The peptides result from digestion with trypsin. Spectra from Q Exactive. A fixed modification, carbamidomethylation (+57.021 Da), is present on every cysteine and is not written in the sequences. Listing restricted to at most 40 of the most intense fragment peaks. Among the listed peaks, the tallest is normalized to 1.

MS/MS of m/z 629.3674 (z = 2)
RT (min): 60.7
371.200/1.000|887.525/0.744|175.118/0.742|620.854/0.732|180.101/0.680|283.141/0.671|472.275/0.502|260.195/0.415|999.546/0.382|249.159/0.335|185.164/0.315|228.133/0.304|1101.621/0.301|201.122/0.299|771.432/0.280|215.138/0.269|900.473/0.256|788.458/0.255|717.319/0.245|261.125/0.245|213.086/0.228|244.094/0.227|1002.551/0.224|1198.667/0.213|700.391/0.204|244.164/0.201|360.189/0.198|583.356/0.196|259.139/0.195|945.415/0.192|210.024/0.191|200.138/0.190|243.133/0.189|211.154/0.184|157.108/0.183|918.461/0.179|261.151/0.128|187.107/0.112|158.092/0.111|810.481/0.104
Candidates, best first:
1) RVDVLLNATTR [99%]
Modified residues: none
Molecular formula: C53H96N18O17
Bonds covered: 7 of 10
Measured neutral mass: 1256.720 Da
Explained peaks: 175.118 = y1, 788.458 = y7, 887.525 = y8, 1002.551 = y9, 1101.621 = y10, 371.200 = b3, 583.356 = b5, 810.481 = b7, 157.108 = y1-H2O, 158.092 = y1-NH3, 259.139 = y2-NH3, 360.189 = y3-NH3, 771.432 = y7-NH3, 620.854 = precursor-NH3++, 200.138 = LN-CO internal, 228.133 = LN internal